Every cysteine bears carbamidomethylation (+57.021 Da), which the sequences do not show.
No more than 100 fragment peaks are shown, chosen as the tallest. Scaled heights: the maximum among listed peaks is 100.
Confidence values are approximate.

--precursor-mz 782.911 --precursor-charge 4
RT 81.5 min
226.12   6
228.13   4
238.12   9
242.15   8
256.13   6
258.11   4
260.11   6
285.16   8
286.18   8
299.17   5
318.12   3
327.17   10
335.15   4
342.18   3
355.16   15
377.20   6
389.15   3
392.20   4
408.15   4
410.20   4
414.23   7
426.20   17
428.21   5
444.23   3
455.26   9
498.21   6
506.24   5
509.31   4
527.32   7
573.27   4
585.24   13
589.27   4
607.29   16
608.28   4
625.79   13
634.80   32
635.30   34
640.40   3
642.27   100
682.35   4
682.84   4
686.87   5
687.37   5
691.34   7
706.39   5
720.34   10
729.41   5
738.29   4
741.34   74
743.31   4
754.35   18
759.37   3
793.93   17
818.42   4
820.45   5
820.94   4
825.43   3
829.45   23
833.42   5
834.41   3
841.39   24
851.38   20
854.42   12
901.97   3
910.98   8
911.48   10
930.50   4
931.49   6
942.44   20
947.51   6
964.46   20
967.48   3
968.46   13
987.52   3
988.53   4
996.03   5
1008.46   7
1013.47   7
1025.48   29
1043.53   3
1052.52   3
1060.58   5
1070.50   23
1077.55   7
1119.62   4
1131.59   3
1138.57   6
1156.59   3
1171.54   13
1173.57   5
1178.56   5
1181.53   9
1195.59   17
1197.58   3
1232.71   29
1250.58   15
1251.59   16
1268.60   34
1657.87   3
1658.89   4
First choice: TAIQLLNLHDLPQEAYLGIGNLVGSYCR - 99%
Mods: only the fixed ones
Formula: C139H222N38O42S
Monoisotopic mass: 3127.6125 Da
Intensity explained: 49%
Bonds covered: 20 of 27
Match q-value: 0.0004
Order taken from the database: T1-I3, N7-D10, P12-Q13, C27-R28
Identified fragments: int(PQ) 226.12, int(LN) 228.13, int(IQ) 242.15, int(QE) 258.11, int(IGN) 285.16, b3 286.18, y2-NH3 318.12, y2 335.15, int(GIGN) 342.18, int(PQE) 355.16, b4 414.23, int(PQEA) 426.20, y3 498.21, b5-H2O 509.31, b5 527.32, y4 585.24, int(PQEAY) 589.27, b6 640.40, y5 642.27, b13++ 729.41, y6 741.34, b14++ 793.93, b15-H2O++ 820.45, b15-NH3++ 820.94, b15++ 829.45, y7 854.42, b16-H2O++ 901.97, b16++ 910.98, b16++ iso1 911.48, y8 968.46, b18-NH3++ 987.52, b18++ 996.03, y9-NH3 1008.46, y9 1025.48, b10 1119.62, y10 1138.57, y11-NH3 1178.56, y11 1195.59, b11 1232.71

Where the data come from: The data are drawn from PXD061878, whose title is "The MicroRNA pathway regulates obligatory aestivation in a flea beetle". Species of origin: Psylliodes chrysocephalus. Recorded for this sample: material: whole body, adult females (pool of 4). Proteolysis was carried out with trypsin. Fragmentation by HCD; spectra measured on Q Exactive.